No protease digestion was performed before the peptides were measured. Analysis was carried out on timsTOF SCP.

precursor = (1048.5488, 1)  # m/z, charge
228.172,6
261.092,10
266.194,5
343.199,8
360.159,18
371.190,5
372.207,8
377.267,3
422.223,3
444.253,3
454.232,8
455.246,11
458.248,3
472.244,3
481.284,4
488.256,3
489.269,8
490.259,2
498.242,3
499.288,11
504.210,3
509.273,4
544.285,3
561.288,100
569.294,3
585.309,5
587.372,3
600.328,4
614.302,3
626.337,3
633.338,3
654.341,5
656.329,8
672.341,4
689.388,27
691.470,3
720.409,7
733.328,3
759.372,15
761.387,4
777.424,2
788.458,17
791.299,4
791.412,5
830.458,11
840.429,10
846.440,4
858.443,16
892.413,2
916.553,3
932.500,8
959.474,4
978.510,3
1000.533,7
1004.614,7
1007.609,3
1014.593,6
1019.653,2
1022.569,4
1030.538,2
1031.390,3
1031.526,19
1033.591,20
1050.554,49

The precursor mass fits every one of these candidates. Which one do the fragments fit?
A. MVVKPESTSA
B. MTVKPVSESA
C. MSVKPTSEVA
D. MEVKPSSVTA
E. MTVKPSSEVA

Candidate D, MEVKPSSVTA. b and y ions matched: 1 for A, 1 for B, 2 for C, 10 for D and 1 for E.

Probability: 0.99
Peak annotations:
int. VK 228.172
b2 261.092
b3 360.159
int. PSSV 371.190
int. PSSVT 472.244
b4 488.256
y6 561.288
b5 585.309
b6-H2O 654.341
b6 672.341
y7 689.388
b7 759.372
y8 788.458
a8 830.458
b8-H2O 840.429
b8 858.443
prec-H2O 1030.538
prec-NH3 1031.526